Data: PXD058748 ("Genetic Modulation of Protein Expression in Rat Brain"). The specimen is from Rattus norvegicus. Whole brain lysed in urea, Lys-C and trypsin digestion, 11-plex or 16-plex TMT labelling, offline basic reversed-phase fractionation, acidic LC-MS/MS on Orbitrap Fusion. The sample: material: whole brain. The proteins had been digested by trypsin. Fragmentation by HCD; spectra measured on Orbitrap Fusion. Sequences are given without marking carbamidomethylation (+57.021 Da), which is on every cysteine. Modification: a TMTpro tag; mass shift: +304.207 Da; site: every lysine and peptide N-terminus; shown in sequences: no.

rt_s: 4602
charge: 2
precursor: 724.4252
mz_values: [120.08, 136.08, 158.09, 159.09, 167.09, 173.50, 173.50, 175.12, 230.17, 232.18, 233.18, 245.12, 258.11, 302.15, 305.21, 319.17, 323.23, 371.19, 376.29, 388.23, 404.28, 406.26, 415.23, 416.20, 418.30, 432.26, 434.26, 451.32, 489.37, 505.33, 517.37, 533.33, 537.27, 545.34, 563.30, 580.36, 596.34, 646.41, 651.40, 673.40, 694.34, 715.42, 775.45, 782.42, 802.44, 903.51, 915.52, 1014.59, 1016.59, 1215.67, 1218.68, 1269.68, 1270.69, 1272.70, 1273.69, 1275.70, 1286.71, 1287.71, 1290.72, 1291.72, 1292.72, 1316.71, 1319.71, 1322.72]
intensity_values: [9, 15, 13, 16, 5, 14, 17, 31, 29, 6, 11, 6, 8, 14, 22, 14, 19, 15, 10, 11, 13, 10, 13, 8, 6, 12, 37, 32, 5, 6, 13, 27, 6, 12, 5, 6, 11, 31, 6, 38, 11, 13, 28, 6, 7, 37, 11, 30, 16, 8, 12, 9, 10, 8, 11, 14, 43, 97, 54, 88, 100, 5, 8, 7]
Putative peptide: EVLEQLIGSR
Est. probability: 0.99
Precursor mass error: -0.6 ppm | Matched intensity: 36% | Taxon: Rattus norvegicus | Precursor neutral mass: 1446.836 Da | Stretches of unproven order: G8-S9
Matched peaks:
- y1, 175.12
- y3, 319.17
- y4, 432.26
- y5, 545.34
- y6, 673.40
- y7, 802.44
- y8, 915.52
- y9, 1014.59
- b1, 434.26
- b2, 533.33
- b3, 646.41
- b4, 775.45
- b5, 903.51
- b6, 1016.59
- y1-NH3, 158.09
- y2-NH3, 245.12
- y3-NH3, 302.15
- y4-NH3, 415.23
- a1, 406.26
- a2, 505.33
- precursor-H2O²⁺, 715.42
- int(LEQ), 371.19
- tag ion, 305.21